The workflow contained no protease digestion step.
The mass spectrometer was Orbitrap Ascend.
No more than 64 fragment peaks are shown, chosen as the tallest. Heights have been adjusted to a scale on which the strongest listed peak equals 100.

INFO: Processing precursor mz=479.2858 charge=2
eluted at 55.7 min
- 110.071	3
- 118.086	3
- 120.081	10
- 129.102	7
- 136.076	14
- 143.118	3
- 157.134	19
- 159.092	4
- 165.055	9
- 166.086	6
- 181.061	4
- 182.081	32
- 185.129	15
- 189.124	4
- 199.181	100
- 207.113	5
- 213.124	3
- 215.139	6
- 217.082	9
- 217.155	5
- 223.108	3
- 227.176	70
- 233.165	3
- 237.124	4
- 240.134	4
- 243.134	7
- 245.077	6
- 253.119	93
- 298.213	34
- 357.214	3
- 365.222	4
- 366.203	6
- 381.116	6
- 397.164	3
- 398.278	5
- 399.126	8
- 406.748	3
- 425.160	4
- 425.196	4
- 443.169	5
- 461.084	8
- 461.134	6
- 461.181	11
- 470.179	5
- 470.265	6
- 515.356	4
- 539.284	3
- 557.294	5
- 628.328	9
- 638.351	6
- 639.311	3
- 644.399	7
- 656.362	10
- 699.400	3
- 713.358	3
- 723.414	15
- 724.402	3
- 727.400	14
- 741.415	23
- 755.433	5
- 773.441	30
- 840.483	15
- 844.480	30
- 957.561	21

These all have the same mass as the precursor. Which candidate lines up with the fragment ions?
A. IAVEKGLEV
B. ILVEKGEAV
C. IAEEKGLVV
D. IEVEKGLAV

IAEEKGLVV, listed as C.

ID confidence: 99%
Fragment assignments:
  118.09 y1
  217.16 y2
  515.36 y5
  644.40 y6
  773.44 y7
  844.48 y8
  185.13 b2
  628.33 b6
  741.42 b7
  840.48 b8
  755.43 y7-H2O
  157.13 a2
  957.56 prec
  398.28 int KGLV